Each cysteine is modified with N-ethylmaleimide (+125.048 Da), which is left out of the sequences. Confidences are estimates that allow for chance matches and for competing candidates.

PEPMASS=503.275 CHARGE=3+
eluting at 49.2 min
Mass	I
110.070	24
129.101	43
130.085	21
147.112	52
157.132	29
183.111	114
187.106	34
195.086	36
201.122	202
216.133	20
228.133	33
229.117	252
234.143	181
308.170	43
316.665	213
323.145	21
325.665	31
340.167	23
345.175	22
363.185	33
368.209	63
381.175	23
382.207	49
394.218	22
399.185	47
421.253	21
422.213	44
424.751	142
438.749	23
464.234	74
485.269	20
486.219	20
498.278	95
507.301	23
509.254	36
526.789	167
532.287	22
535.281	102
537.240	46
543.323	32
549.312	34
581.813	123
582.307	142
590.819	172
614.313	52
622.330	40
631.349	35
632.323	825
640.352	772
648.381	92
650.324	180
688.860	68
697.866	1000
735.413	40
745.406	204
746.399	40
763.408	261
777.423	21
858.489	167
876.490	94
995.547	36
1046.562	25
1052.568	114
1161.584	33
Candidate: LDVQGHLLPATQ[Deamidated]SK
Assignment confidence: firm, 99%
Mods: deamidation on Q12; Theoretical neutral mass: 1506.8042 Da; Backbone bonds with an ion: 12 of 13; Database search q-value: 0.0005; Measured neutral mass: 1506.803 Da
Assigned peaks:
  147.112 y1
  234.143 y2
  363.185 y3
  464.234 y4
  632.323 y6
  316.665 y6²⁺
  745.406 y7
  858.489 y8
  995.547 y9
  498.278 y9²⁺
  1052.568 y10
  526.789 y10²⁺
  590.819 y11²⁺
  640.352 y12²⁺
  697.866 y13²⁺
  229.117 b2
  650.324 b6
  325.665 b6²⁺
  763.408 b7
  382.207 b7²⁺
  876.490 b8
  438.749 b8²⁺
  129.101 y1-H2O
  130.085 y1-NH3
  216.133 y2-H2O
  345.175 y3-H2O
  614.313 y6-H2O
  581.813 y11-H2O²⁺
  582.307 y11-NH3²⁺
  631.349 y12-H2O²⁺
  688.860 y13-H2O²⁺
  201.122 a2
  622.330 a6
  735.413 a7
  195.086 internal-GH
  228.133 internal-VQ
  308.170 internal-GHL
  323.145 internal-QGH
  399.185 internal-PATQ[Deamidated]
  421.253 internal-GHLL
  422.213 internal-VQGH
  486.219 internal-PATQ[Deamidated]S
  110.070 imm. H

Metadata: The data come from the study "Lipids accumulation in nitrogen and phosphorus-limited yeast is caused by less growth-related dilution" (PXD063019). The study's record names Yarrowia lipolytica and Rhodotorula toruloides. Experimental condition: strain: IFO0880; material: cells; method: label-free data-dependent acquisition, Orbitrap Fusion Lumos. Protease: trypsin. Fragmented by HCD.